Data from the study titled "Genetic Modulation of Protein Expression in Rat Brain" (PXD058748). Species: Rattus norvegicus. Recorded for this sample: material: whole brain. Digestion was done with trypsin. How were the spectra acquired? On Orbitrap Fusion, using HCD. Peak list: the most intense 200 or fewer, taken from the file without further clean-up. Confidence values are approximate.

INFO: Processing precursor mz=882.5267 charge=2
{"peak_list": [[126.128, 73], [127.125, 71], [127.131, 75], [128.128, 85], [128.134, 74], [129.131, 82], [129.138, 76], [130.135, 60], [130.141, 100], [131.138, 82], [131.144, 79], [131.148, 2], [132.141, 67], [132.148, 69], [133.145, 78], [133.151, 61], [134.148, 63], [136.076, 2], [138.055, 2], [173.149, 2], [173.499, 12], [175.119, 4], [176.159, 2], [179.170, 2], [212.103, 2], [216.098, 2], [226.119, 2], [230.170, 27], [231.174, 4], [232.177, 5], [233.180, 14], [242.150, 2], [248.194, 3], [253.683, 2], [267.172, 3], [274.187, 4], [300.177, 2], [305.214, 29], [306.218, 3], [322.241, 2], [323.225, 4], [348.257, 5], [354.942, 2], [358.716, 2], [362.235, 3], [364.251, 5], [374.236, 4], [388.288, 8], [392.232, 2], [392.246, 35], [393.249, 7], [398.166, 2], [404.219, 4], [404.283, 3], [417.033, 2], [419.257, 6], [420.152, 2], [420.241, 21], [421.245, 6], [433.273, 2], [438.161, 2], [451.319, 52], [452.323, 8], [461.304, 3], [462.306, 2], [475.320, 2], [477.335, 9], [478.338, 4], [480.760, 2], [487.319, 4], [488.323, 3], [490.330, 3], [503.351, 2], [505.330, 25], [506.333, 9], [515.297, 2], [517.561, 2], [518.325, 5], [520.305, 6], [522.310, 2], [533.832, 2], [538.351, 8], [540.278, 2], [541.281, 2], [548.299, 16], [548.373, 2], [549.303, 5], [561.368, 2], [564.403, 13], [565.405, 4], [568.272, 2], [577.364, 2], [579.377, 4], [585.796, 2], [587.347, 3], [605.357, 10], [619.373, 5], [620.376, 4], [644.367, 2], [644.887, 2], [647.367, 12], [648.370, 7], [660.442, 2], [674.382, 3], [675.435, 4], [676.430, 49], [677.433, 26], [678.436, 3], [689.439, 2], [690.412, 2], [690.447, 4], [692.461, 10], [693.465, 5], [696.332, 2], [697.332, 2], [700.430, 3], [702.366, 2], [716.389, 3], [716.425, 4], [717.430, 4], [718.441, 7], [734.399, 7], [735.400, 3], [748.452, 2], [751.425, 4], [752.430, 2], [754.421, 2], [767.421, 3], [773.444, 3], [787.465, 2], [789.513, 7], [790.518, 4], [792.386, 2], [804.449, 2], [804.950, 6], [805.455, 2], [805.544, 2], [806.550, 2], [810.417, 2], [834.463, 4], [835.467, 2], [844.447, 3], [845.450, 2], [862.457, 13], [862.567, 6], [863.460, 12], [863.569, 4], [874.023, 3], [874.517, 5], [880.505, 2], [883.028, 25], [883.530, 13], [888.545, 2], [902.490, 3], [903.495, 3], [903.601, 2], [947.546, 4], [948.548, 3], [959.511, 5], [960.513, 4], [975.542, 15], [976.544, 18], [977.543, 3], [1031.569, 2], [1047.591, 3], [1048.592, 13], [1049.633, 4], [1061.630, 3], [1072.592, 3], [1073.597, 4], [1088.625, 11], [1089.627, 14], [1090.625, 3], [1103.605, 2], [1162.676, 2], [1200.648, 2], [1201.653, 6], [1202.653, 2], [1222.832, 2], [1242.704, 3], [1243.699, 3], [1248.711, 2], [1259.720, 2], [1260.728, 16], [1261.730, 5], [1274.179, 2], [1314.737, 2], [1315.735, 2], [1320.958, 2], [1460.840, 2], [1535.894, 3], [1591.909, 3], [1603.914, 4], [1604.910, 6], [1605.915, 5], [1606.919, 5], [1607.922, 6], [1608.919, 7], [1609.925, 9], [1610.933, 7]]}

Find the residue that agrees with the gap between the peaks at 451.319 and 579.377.
Measured gap 128.058 versus residue mass 128.059: a match to glutamine (Q).

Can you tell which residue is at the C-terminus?
Lysine [K].

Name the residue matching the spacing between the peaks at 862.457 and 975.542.
The distance between the peaks is 113.085, which fits the residue mass of leucine or isoleucine (L/I), 113.084.

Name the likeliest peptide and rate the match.
* (tmtpro)-DQVSQLLPQK(tmtpro) [99%]

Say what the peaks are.
451.32: y1+
579.38: y2+
676.43: y3+
789.51: y4+
420.24: b1+
548.30: b2+
647.37: b3+
734.40: b4+
862.46: b5+
975.54: b6+
1088.63: b7+
561.37: y2-H2O+
716.39: b4-H2O+
844.45: b5-H2O+
392.25: a1+
520.31: a2+
619.37: a3+
834.46: a5+
947.55: a6+
305.21: tag ion
126.13: reporter ion
127.13: reporter ion
127.13: reporter ion
128.13: reporter ion
128.13: reporter ion
129.13: reporter ion
129.14: reporter ion
130.14: reporter ion
130.14: reporter ion
131.14: reporter ion
131.14: reporter ion
131.15: reporter ion
132.14: reporter ion
132.15: reporter ion
133.15: reporter ion
133.15: reporter ion
134.15: reporter ion
306.22: tag ion iso1
393.25: a1+ iso1
421.25: b1+ iso1
452.32: y1+ iso1
549.30: b2+ iso1
620.38: a3+ iso1
648.37: b3+ iso1
677.43: y3+ iso1
678.44: y3+ iso2
735.40: b4+ iso1
790.52: y4+ iso1
835.47: a5+ iso1
845.45: b5-H2O+ iso1
863.46: b5+ iso1
948.55: a6+ iso1
976.54: b6+ iso1
977.54: b6+ iso2
1089.63: b7+ iso1
1090.63: b7+ iso2
Probable second peptide in the scan: (tmtpro)-NVSIPALNDSK(tmtpro) [z=2] - b2+ 518.33, y2+ 538.35, b3+ 605.36, b4+ 718.44, y4+ 767.42, y5+ 880.51, y7+ 1048.59, y9+ 1248.71